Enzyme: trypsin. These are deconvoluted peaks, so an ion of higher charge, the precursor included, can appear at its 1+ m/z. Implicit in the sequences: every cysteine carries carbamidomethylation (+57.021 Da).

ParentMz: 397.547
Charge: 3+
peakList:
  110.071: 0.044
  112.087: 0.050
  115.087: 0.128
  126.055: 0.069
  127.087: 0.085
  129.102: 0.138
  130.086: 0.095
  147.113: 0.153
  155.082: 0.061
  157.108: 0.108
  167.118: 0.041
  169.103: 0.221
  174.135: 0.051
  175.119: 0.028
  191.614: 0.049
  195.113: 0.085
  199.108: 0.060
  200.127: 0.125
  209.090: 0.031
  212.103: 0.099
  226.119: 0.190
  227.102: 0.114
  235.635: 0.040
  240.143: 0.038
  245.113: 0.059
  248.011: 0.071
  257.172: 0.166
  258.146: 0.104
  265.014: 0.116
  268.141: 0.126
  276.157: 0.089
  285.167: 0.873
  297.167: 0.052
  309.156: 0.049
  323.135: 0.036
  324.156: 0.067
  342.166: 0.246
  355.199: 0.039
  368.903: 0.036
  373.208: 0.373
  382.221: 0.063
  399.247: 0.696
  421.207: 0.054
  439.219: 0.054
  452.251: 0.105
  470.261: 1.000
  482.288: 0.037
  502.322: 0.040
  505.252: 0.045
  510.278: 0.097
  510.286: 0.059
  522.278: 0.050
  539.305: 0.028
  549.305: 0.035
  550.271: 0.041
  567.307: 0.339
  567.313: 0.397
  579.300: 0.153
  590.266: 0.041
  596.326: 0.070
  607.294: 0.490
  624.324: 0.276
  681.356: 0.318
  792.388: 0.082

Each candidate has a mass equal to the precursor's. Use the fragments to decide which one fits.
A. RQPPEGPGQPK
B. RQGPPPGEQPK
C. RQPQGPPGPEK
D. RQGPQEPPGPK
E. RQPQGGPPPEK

Answer: E

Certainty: high
Marked peaks:
Imm-R-NH3 112.09
GP-CO internal 127.09
y1-H2O 129.10
y1-NH3 130.09
y1 147.11
GP internal 155.08
PP-CO internal 167.12
b3 2+ 191.61
PP internal 195.11
PE-CO internal 199.11
PE-H2O internal 209.09
GGP internal 212.10
QP internal 226.12
PE internal 227.10
y4 2+ 235.64
a2 257.17
y2-H2O 258.15
b2-NH3 268.14
y2 276.16
b2 285.17
GGPP internal 309.16
PPE internal 324.16
y3-H2O 355.20
y3 373.21
b3 382.22
PPPE internal 421.21
y4-H2O 452.25
y4 470.26
b4 510.28
y5-H2O 549.31
b5-NH3 550.27
y5 567.31
a6 596.33
b6-NH3 607.29
b6 624.32
y7 681.36
y8-NH3 792.39